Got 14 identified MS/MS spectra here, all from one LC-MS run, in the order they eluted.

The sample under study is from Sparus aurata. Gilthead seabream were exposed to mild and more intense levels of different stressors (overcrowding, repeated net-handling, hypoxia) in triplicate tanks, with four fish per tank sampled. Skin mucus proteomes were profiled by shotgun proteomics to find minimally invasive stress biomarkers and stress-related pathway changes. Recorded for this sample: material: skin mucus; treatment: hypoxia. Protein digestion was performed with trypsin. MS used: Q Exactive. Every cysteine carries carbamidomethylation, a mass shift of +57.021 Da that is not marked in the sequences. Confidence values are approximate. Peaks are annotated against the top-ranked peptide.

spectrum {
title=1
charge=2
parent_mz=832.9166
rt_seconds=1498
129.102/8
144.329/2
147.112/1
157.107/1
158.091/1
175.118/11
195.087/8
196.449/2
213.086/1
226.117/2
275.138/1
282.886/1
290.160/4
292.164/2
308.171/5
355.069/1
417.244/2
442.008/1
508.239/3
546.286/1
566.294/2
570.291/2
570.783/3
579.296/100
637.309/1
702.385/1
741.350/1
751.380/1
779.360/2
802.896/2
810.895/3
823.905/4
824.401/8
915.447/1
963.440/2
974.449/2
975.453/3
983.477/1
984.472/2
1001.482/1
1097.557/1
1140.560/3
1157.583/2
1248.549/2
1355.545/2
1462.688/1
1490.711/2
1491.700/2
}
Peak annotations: y9^2+ 579.296, y1 175.118, precursor-NH3^2+ 824.401, precursor-H2O^2+ 823.905, b4 508.239, y9-NH3^2+ 570.783, y9-NH3 1140.560, y3 417.244, y9 1157.583, y9-H2O^2+ 570.291, b8 963.440, b2 292.164, b12 1490.711, int(PQ) 226.117, y5 702.385, y4 546.286, int(DP) 213.086, y12^2+ 751.380, y7-NH3 915.447, y1-NH3 158.091, int(PQTERE) 741.350, y1-H2O 157.107, b2-NH3 275.138
Call: YKTDPQTERELER
Confidence in the match: 99%
Chemical formula: C70H113N21O26

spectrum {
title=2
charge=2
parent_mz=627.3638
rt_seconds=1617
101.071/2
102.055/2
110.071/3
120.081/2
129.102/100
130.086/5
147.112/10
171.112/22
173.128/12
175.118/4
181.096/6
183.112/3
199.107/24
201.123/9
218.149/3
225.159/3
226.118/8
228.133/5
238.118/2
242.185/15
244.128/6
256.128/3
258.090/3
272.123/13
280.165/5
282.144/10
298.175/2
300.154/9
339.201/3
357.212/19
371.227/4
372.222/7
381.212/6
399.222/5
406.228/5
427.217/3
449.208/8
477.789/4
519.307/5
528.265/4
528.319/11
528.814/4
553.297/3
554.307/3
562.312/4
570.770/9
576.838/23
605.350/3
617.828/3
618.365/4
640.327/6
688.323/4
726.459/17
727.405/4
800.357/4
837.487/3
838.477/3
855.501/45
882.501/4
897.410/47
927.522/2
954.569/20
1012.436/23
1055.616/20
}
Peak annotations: y1-H2O 129.102, y7 855.501, b2 199.107, y10^2+ 576.838, a2 171.112, y9 1055.616, y8 954.569, y6 726.459, int(TV-CO) 173.128, y4 528.319, b3-H2O 282.144, y1 147.112, int(TV) 201.123, b3 300.154, int(PQ) 226.118, y3 372.222, b4-H2O 381.212, b2-H2O 181.096, y9-H2O^2+ 519.307, y1-NH3 130.086, b4 399.222, int(PTV-H2O) 280.165, b5 528.265, y8^2+ 477.789, a4 371.227, b8 882.501, int(PTVE) 427.217, int(TV-H2O) 183.112, b10^2+ 554.307, y7-NH3 838.477, y7-H2O 837.487, int(PTV) 298.175, immonium E 102.055, immonium Q 101.071
Call: TPTVEVVRPQK
Confidence in the match: 99%
Chemical formula: C55H96N16O17
Likely also present: LKDPCSFSTAK (2+), giving y2 218.149, b2 242.185, b3 357.212, y4 406.228, y5 553.297, y6 640.327, y7 800.357, y8 897.410, y9 1012.436

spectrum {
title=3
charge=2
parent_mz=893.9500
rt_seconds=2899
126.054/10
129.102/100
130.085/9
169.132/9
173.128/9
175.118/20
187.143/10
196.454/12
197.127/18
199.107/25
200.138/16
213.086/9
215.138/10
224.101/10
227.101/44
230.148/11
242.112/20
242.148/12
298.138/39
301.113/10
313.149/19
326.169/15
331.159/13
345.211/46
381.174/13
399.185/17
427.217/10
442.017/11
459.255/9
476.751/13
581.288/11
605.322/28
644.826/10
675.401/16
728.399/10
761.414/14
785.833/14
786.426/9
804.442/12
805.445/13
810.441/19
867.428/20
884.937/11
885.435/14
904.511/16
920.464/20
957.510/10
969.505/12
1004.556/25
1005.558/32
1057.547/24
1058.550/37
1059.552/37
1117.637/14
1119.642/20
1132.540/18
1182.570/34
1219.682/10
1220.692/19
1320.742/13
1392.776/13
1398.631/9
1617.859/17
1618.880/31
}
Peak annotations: b10 1182.570, y5 605.322, y8 920.464, y1 175.118, b7 867.428, y10 1132.540, precursor-NH3^2+ 885.435, b2 242.148, precursor-H2O^2+ 884.937, y11^2+ 644.826, b12 1398.631
Call: LQQERPDLSDSELTR
Confidence in the match: 99%
Chemical formula: C73H123N23O29

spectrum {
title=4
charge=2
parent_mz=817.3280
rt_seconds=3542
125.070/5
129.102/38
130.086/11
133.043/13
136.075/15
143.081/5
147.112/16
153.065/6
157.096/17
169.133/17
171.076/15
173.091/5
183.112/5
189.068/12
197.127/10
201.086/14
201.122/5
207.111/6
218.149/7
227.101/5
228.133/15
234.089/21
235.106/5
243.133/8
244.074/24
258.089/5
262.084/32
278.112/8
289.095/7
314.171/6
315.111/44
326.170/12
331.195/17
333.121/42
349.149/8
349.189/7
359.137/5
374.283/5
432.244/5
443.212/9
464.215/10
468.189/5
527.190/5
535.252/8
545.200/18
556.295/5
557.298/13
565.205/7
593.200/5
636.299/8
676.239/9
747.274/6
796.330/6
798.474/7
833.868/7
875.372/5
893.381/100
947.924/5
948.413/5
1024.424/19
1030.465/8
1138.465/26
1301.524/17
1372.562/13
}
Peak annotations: y8 893.381, b3-H2O 315.111, b3 333.121, y1-H2O 129.102, b2 262.084, y10 1138.465, b2-H2O 244.074, a2 234.089, y9 1024.424, int(PCTAD) 545.200, y11 1301.524, y1 147.112, immonium Y 136.075, y12 1372.562, a1 133.043, y1-NH3 130.086, y4 464.215, int(PCTADM) 676.239, int(YN) 278.112, y6 636.299, y5 535.252, int(AYN) 349.149, y2 218.149, y3 349.189, y7 796.330, int(AY-CO) 207.111, int(PC) 258.089, b5-NH3 593.200, y2-NH3 201.122, int(TA) 173.091, int(AY) 235.106, int(PCT) 359.137, y8-H2O 875.372
Call: CTAYNMPCTADMAK
Confidence in the match: 99%
Chemical formula: C65H104N18O23S4

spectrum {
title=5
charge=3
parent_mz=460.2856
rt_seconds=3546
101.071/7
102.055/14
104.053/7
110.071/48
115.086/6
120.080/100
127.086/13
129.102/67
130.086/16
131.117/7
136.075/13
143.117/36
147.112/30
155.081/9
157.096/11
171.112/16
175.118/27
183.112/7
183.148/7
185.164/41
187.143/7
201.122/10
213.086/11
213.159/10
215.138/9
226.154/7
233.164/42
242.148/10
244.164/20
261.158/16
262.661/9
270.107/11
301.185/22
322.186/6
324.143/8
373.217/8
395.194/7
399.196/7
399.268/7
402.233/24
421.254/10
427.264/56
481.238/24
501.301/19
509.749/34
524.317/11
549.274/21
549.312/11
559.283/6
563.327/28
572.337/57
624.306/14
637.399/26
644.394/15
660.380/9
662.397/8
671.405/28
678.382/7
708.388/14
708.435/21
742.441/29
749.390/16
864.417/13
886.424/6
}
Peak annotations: b3-H2O^2+ 120.080, y1-H2O 129.102, y6 572.337, b5 427.264, y1 147.112, y8 742.441, y7 671.405, b7 637.399, y4 402.233, y3 301.185, b8 708.435, y2 244.164, y5 501.301, y1-NH3 130.086, b6 524.317, y5-H2O^2+ 242.148, b6^2+ 262.661, a5 399.268, y2-H2O 226.154, b2-NH3 183.112
Call: KAGVAPLAVAVTGPK
Confidence in the match: 99%
Chemical formula: C63H111N17O17

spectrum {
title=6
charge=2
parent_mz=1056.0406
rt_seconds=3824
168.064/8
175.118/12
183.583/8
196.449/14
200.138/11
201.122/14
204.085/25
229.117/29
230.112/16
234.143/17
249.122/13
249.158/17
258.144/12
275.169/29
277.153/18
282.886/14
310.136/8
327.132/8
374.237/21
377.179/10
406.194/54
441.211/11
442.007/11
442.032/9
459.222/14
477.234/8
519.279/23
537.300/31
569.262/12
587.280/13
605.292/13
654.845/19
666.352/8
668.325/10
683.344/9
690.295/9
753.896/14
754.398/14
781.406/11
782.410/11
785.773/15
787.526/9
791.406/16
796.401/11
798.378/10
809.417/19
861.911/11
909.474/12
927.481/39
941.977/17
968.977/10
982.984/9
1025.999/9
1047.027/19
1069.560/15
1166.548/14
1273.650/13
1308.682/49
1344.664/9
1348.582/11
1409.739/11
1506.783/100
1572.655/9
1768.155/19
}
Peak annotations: y15 1506.783, y13 1308.682, y8 927.481, b2 229.117, precursor-H2O^2+ 1047.027, y13^2+ 654.845, y16-NH3^2+ 809.417, y18^2+ 941.977, y2 234.143, int(TQ) 230.112, y10 1069.560, a2 201.122, b4-H2O 459.222, y15^2+ isotope 754.398, y15^2+ 753.896, int(FT) 249.122, b5 605.292, b5-H2O 587.280, y8-H2O 909.474, y14 1409.739, int(FTQ) 377.179, b19^2+ 982.984, b4 477.234
Call: EVFTQPTPAAAAPPRDLDSK
Confidence in the match: 90%
Chemical formula: C93H147N25O31

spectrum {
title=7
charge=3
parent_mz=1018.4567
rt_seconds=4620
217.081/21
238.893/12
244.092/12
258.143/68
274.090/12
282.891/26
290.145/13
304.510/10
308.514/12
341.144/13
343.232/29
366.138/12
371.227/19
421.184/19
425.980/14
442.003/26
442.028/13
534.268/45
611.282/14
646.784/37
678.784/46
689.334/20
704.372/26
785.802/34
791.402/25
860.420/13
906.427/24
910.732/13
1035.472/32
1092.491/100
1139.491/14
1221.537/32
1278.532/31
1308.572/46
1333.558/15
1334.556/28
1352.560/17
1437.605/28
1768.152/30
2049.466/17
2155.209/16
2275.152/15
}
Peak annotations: y10 1092.491, b3 258.143, y12 1308.572, y4 534.268, y11 1221.537, y9 1035.472, a4 343.232, y13 1437.605, y6 704.372, y7 791.402, y8 906.427, int(ES) 217.081, y3 421.184, b4 371.227, y24-NH3^2+ 1333.558, y2 290.145, int(QD) 244.092
Call: SLGLQGESKSEQDQEESEGEDSAVIMDR
Confidence in the match: 90%
Chemical formula: C121H197N35O55S

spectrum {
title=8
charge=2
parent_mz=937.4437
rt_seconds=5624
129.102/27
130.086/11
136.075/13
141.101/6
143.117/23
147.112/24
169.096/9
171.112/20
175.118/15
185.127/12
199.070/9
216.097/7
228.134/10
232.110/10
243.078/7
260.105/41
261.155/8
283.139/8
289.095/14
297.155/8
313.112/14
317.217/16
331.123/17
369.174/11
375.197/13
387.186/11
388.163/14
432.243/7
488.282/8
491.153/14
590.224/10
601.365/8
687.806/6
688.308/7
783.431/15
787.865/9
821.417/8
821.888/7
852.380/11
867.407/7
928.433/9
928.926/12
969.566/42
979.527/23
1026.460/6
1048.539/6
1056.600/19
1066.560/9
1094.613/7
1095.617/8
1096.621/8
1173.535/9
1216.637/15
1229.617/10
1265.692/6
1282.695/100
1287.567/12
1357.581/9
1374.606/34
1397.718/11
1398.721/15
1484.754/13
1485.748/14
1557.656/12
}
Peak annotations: y11 1374.606, y1-H2O 129.102, y1 147.112, a2 143.117, b2 171.112, y3 317.217, immonium Y 136.075, y10 1287.567, b13 1557.656, precursor-NH3^2+ 928.926, b4-H2O 369.174, y1-NH3 130.086, b4 387.186, y14^2+ 852.380, y13^2+ 787.865, precursor-H2O^2+ 928.433, y9 1173.535, y11-NH3 1357.581, y4 432.243, y11^2+ isotope 688.308, y11^2+ 687.806, y8 1026.460
Call: GLESISNFYCRDDGLK
Confidence in the match: 99%
Chemical formula: C80H124N22O28S

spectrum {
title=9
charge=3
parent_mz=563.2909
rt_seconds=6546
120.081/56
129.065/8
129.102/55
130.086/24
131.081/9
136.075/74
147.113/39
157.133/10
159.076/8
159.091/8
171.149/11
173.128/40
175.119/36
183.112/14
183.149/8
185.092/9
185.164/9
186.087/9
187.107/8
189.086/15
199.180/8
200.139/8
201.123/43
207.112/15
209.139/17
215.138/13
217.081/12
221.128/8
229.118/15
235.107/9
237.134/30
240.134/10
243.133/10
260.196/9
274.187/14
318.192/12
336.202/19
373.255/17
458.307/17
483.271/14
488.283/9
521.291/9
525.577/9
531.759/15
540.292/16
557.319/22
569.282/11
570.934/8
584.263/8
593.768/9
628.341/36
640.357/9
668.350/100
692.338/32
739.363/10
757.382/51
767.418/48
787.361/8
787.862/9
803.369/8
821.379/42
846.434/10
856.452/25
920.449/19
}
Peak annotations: immonium F 120.081, y7-CH4SO 757.382, y7 821.379, y1 175.119, y6-CH4SO 628.341, y6 692.338, b2 237.134, y8-CH4SO 856.452, b3 336.202, y8 920.449, a2 209.139, y3 373.255, b5 540.292, y2 274.187, b4 483.271, b3-H2O 318.192, y4 488.283, y7-H2O 803.369
Call: HVVFGDLVEGM[+15.9949]DVVR
Confidence in the match: 90%
Chemical formula: C74H118N20O23S

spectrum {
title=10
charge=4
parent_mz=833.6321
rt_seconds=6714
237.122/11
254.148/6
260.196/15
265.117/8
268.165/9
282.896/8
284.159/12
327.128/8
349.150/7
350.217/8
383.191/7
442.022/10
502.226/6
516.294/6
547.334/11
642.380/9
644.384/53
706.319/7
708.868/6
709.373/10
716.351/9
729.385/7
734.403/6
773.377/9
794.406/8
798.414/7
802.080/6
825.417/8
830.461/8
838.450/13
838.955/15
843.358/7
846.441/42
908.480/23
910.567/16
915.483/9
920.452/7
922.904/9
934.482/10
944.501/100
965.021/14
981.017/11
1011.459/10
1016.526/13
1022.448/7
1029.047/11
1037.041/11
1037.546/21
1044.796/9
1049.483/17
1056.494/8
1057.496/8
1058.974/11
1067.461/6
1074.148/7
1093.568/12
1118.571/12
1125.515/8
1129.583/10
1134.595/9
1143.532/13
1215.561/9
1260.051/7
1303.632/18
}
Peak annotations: y5 644.384, y11 1303.632, y8 1016.526, b3-H2O 284.159, y18^2+ 1058.974, y4 547.334, y13^2+ 773.377, y12^2+ 716.351, b12 1215.561, int(DPN) 327.128, y6 830.461, y18^3+ 706.319, y22^2+ 1260.051
Call: LSTAGVFHTDADPNDNMNQGTEGEWPPFRK
Confidence in the match: 90%
Chemical formula: C144H211N41O49S

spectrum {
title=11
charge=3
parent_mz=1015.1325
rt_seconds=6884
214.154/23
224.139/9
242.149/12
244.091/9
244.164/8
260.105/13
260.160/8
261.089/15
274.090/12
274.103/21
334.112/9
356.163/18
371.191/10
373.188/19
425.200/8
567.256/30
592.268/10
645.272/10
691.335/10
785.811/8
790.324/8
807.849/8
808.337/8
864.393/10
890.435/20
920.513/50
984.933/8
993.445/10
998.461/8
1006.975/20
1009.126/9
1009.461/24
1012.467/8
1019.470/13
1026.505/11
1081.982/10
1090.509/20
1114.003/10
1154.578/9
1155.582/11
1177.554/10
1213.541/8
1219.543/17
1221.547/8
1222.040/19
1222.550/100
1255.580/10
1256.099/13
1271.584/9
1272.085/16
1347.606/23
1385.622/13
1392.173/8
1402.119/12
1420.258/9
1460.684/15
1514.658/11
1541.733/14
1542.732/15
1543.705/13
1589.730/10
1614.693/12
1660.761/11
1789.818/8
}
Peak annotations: precursor-NH3^3+ 1009.461, a2 214.154, b3 373.188, y21^2+ 1222.040, b3-NH3 356.163, y22^2+ isotope 1272.085, b24^2+ 1385.622, y14 1614.693, b2 242.149, y9 1026.505, b14 1660.761, y19^2+ 1114.003, y15^2+ 864.393, y11 1255.580, b2-H2O 224.139, y22^2+ 1271.584, precursor-H2O^3+ 1009.126, y21-NH3^2+ 1213.541, y14^2+ 807.849
Call: QLMEVSELEQELACQNDHSNAQQSVR
Confidence in the match: 90%
Chemical formula: C122H199N39O48S2
Likely also present: QLEAELQEAEAQVENSSR (2+), giving b3 371.191, y5 592.268, y6 691.335, y9 1019.470, y10 1090.509, y11 1219.543, y12 1347.606, y13 1460.684, y14 1589.730, y16 1789.818

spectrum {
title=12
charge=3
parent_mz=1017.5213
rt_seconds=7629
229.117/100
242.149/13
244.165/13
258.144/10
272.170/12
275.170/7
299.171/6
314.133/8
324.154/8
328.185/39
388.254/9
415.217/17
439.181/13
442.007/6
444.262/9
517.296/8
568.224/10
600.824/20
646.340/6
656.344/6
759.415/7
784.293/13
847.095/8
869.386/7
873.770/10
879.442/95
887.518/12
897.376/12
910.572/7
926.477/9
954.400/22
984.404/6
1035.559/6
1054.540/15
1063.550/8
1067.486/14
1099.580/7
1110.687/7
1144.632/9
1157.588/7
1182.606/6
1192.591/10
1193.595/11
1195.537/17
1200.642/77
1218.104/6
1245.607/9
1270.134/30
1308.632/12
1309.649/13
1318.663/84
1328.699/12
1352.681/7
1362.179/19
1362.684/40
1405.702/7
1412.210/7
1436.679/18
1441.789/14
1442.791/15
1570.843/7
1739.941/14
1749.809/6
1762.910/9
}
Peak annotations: b2 229.117, y23^2+ 1318.663, y10 1200.642, y24^2+ isotope 1362.684, b3 328.185, y22^2+ 1270.134, y10^2+ 600.824, y24^2+ 1362.179, b4 415.217, y12 isotope 1442.791, y15 1739.941, y12 1441.789, int(PPED) 439.181, int(LQ) 242.149, y23-H2O^2+ 1309.649, y7 887.518, y11 1328.699, int(PPEDE) 568.224, y2-NH3 258.144, y7^2+ 444.262, y3 388.254, int(PPE) 324.154, int(PTD) 314.133, y4 517.296, y19^2+ 1099.580, y2 275.170, y6 759.415, y5 646.340, y11-NH3^2+ 656.344, int(GLQ) 299.171
Call: DIVSPPEDESELGLQLQPTDKLEELQK
Confidence in the match: 99%
Chemical formula: C132H216N32O50

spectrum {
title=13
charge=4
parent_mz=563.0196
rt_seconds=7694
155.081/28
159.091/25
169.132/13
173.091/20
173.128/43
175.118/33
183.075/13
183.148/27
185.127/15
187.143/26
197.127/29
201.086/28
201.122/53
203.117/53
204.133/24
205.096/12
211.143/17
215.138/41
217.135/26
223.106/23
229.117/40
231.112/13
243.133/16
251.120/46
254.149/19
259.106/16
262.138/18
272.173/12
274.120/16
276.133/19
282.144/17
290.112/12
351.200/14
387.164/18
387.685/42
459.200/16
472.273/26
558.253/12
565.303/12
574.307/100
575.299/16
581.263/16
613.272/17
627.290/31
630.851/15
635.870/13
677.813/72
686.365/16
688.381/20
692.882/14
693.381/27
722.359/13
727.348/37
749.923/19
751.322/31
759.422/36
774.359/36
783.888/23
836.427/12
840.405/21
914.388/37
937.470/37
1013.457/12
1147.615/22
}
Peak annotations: y12^2+ 677.813, a2 251.120, y6^2+ 387.685, y13^2+ 727.348, y6 774.359, y1 175.118, y11^2+ 627.290, y14^2+ 783.888
Call: FMEFQLVTGGLHDPERGCR
Confidence in the match: 90%
Chemical formula: C97H149N29O29S2

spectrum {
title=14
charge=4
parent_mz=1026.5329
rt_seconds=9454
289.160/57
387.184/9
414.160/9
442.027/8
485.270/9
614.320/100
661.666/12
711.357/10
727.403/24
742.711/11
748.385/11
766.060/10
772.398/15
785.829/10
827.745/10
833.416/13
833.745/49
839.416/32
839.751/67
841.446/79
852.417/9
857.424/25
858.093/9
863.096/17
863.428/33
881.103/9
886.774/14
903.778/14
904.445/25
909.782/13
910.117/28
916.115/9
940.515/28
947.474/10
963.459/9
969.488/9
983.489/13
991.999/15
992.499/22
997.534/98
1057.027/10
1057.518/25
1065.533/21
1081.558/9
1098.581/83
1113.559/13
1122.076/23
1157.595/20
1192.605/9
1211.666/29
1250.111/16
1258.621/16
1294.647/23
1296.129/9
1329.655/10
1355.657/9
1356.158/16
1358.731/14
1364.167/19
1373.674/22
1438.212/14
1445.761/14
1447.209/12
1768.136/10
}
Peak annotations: y6 614.320, y10 997.534, y11 1098.581, y8 841.446, b24^3+ isotope 839.751, y3 289.160, b25^3+ isotope 863.428, b24^3+ 839.416, y12 1211.666, y9 940.515, y7 727.403, b21^2+ 1122.076, b19^2+ isotope 992.499, b20^2+ 1065.533, b22^2+ 1157.595, b27-H2O^2+ 1364.167, b25^3+ 863.096, b24-NH3^2+ 1250.111, b24^2+ 1258.621, b19^2+ 991.999, b26^3+ 886.774, y13 1358.731, y14 1445.761, b19-NH3^2+ 983.489, b21-NH3^2+ 1113.559, b19^3+ 661.666, b21^3+ 748.385, b26^2+ 1329.655, b20-NH3^2+ 1057.027, b18-H2O^2+ 947.474, int(LASD) 387.184
Call: QTHALGRPGEVEEVAHSIAFLASDAASFITGVNLPIDGGR
Confidence in the match: 90%
Chemical formula: C180H284N52O58